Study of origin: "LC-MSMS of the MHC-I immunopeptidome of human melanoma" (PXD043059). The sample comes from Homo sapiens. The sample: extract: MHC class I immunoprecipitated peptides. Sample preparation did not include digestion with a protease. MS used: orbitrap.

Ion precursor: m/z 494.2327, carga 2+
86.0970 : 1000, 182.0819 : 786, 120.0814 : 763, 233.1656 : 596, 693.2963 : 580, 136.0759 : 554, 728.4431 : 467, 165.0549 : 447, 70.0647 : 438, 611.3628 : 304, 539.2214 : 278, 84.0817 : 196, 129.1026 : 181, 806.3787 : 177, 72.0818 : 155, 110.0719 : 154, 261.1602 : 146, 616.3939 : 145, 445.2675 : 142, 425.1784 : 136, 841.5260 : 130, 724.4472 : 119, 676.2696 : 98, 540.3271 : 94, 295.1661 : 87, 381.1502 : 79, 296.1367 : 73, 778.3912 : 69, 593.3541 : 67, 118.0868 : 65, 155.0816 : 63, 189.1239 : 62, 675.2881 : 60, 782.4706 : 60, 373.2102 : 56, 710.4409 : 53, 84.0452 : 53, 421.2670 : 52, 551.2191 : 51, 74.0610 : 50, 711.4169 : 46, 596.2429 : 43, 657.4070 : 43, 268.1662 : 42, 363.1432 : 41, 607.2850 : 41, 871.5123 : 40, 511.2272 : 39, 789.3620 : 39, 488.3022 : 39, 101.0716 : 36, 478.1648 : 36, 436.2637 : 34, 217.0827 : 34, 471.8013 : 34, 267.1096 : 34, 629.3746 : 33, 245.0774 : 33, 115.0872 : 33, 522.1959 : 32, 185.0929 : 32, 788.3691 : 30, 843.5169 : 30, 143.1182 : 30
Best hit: GTHENPGLY
How sure: confident, 99%
PTMs: none; Molecular formula: C43H62N12O15; Calculated mass: 986.4458 Da; Precursor error: +5.1 ppm; Share of listed intensity explained: 49%; Backbone bonds with an ion: 5 of 8; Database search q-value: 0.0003; Protein match: Kinesin-like protein KIF24 (KIF24, Q5T7B8); Species: Homo sapiens
Ions assigned: {"182.0819": "y1", "295.1661": "y2", "296.1367": "b3", "425.1784": "b4", "539.2214": "b5", "693.2963": "b7", "806.3787": "b8", "522.1959": "b5-NH3", "675.2881": "b7-H2O", "676.2696": "b7-NH3", "788.3691": "b8-H2O", "511.2272": "a5", "155.0816": "internal PG", "267.1096": "internal HE", "268.1662": "internal PGL", "363.1432": "internal HEN-H2O", "381.1502": "internal HEN", "70.0647": "Imm-P", "74.0610": "Imm-T", "84.0452": "Imm-E-H2O", "86.0970": "Imm-L/I", "110.0719": "Imm-H", "136.0759": "Imm-Y"}